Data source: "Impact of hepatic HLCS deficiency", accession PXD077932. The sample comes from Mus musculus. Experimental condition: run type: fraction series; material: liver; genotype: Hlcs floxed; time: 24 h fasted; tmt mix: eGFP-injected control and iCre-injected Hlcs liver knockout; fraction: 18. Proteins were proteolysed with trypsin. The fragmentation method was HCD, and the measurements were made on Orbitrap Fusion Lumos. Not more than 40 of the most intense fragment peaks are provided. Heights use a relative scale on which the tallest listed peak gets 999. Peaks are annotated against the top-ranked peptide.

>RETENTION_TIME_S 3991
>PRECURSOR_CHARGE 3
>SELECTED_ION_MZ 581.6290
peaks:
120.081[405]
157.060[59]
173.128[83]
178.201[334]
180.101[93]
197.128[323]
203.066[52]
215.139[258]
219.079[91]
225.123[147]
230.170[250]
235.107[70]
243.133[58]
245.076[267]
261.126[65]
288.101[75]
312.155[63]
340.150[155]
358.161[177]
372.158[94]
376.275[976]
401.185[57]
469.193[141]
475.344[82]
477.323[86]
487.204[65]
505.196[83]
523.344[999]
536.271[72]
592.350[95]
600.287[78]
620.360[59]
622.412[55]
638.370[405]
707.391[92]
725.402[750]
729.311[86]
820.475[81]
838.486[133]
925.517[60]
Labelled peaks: 120.081: immonium F, 203.066: internal SD, 215.139: a2, 219.079: internal M(+15.99)A, 225.123: b2-H2O, 230.170: cleaved tag, 243.133: b2, 245.076: internal DE, 261.126: internal LM(+15.99), 340.150: b3-H2O, 358.161: b3, 376.275: y1, 469.193: b4-H2O, 487.204: b4, 505.196: internal DELM(+15.99), 523.344: y2, 600.287: b5, 620.360: y3-H2O, 638.370: y3, 707.391: y4-H2O, 725.402: y4, 729.311: b6-H2O, 820.475: y5-H2O, 838.486: y5, 925.517: y6
Shortlist:
- ELDELM(+15.99)ASLSDFK(+229.16) (confidence 0.99)
Modifications: oxidation on M6 and a TMT 6/10/11-plex tag on K13
Chemical formula: C73[13C]4H124N15[15N]O27S
Intensity explained: 78%
Order not fixed by the main ion series: E1-L2, M6-A7